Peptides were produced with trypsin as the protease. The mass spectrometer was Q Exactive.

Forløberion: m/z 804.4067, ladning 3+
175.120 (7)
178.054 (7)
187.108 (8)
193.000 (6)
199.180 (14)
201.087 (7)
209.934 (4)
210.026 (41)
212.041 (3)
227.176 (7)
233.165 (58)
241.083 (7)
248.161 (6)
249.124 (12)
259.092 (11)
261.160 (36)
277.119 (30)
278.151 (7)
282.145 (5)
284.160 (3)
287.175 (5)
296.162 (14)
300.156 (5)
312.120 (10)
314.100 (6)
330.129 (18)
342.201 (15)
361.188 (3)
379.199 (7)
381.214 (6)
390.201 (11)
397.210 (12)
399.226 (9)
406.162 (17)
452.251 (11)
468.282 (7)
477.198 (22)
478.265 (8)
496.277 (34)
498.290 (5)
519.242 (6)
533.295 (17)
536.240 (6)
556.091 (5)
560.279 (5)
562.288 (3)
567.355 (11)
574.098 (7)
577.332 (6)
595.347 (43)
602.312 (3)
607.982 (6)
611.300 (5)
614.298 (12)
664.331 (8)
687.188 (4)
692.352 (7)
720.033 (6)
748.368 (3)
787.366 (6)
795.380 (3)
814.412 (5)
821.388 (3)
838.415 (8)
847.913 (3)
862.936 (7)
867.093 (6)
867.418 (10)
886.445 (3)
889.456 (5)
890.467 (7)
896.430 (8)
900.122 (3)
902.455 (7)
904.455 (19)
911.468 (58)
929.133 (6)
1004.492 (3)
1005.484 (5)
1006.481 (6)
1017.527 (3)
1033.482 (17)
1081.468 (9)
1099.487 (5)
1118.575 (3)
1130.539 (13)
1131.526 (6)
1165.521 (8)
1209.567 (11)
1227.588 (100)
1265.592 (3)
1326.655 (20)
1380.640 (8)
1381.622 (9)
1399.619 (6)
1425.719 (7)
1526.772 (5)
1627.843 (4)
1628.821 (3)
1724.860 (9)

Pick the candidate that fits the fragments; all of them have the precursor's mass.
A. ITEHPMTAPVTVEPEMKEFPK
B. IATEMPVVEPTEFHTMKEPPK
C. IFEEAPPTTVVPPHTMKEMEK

Choose C, IFEEAPPTTVVPPHTMKEMEK. b and y ions with a match: 0 for A, 0 for B and 19 for C.

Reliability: very strong, 99%
Peak identities:
233.165	a_2
261.160	b_2
278.151	int. PPT-H2O
282.145	int. PTT-H2O
296.162	int. PPT
300.156	int. PTT
312.120	int. EEA-H2O
330.129	int. EEA
361.188	int. TMK
390.201	b_3
397.210	int. PPTT
399.226	int. PTTV
406.162	int. FEE
477.198	int. FEEA
496.277	int. PPTTV
498.290	int. PTTVV
519.242	b_4
536.240	y_4
595.347	int. PPTTVV
614.298	y_10 2+
664.331	y_5
692.352	int. PPHTMK
795.380	y_6
814.412	y_14 2+
862.936	y_15 2+
867.418	b_8-H2O
896.430	y_7
902.455	y_16-H2O 2+
911.468	y_16 2+
1033.482	y_8
1130.539	y_9
1209.567	y_10-H2O
1227.588	y_10
1326.655	y_11
1425.719	y_12
1526.772	y_13
1627.843	y_14
1724.860	y_15